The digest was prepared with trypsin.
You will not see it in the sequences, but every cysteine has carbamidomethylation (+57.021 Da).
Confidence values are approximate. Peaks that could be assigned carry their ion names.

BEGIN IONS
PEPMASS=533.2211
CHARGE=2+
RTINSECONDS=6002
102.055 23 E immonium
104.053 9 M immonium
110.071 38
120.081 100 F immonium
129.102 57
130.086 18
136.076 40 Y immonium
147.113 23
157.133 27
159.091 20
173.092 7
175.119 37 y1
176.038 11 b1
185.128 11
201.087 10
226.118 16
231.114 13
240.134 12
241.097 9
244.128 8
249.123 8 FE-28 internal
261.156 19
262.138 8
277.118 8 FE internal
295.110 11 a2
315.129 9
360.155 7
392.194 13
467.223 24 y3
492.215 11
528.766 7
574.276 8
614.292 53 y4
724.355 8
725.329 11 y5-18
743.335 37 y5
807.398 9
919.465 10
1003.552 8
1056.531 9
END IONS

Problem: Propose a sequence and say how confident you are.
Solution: [Formyl]-M[Oxidation]FEFYER [90%]

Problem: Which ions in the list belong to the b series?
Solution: b1.

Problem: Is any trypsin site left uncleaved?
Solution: None.

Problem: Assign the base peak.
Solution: The identity of the m/z 120.081 peak is F immonium: the immonium ion of phenylalanine.